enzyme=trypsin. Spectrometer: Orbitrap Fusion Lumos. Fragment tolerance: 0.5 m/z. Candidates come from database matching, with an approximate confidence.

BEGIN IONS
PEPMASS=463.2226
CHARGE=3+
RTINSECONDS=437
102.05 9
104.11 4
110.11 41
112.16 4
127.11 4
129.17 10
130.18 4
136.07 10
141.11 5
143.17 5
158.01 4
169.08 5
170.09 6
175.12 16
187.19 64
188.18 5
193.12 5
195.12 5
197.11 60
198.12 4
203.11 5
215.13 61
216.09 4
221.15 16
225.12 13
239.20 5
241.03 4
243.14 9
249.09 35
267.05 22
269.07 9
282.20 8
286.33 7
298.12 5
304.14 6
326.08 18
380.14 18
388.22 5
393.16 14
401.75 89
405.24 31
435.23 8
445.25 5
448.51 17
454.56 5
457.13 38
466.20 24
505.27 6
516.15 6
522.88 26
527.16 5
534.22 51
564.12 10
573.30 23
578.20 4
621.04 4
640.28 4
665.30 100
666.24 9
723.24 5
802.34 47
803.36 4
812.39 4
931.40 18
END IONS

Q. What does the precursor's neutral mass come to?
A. M = (m/z − 1.00728) × 3 = 1386.646 Da.

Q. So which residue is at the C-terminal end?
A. Residue: arginine (R).

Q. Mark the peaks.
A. {"102.05": "a1", "104.11": "imm(M)", "110.11": "imm(H)", "175.12": "y1", "203.11": "y3²⁺", "215.13": "a2", "225.12": "b2-H2O", "243.14": "b2", "304.14": "y2", "388.22": "y3-NH3", "393.16": "y6-NH3²⁺ or y6-H2O²⁺", "401.75": "y6²⁺", "405.24": "y3", "466.20": "y7²⁺", "516.15": "y4-H2O", "522.88": "y8²⁺", "534.22": "y4", "573.30": "y9²⁺", "665.30": "y5", "666.24": "y5+i", "723.24": "b6", "802.34": "y6", "803.36": "y6+i", "931.40": "y7"}

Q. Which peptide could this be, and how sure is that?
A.
1) ELTLEHMETER | 99%

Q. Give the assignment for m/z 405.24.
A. That's y3 at m/z 405.24, in other words the last 3 residues (TER), charge 1+.